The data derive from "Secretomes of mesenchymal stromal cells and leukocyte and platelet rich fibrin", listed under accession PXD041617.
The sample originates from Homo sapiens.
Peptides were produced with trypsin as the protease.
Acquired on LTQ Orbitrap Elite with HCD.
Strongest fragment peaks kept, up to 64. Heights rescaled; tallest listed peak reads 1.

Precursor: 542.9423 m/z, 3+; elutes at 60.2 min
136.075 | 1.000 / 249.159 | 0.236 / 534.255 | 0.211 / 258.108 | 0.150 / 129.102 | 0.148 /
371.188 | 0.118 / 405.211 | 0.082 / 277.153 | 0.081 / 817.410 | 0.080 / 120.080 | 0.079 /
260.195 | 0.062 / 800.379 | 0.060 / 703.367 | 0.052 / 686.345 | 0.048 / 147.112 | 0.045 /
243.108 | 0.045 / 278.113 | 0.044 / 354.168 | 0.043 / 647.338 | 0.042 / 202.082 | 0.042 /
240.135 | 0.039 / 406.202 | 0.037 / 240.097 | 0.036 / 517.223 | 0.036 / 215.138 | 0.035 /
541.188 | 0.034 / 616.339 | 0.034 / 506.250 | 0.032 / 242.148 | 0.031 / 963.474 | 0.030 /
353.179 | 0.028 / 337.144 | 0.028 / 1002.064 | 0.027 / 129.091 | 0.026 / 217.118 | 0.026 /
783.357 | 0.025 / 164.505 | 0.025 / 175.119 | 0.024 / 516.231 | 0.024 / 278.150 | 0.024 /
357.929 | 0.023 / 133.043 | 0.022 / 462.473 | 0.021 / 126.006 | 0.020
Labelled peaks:
y2 +KI 260.195
y5 +NNQ 616.339
y6 +S 703.367
y7 +N 817.410
b2 +YL 277.153
b3 +Q 405.211
b4 +E 534.255
b5 +I 647.338
y6-NH3 686.345
y7-NH3 800.379
b4-NH3 517.223
a2 249.159
NS internal 202.082
QE-H2O internal 240.097
LQ internal 242.148
NQ internal 243.108
QE internal 258.108
YN internal 278.113
LQE-H2O internal 353.179
LQE internal 371.188
Y immonium 136.075
Likeliest peptide: YLQEIYNSNNQKI (confidence 99%)
Molecular formula: C72H111N19O24 | Monoisotopic mass: 1625.8049 Da | Error: +0.1 ppm | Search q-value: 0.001 | Protein match: Fibrinogen gamma chain (FGG, P02679) | Protein positions: 135-147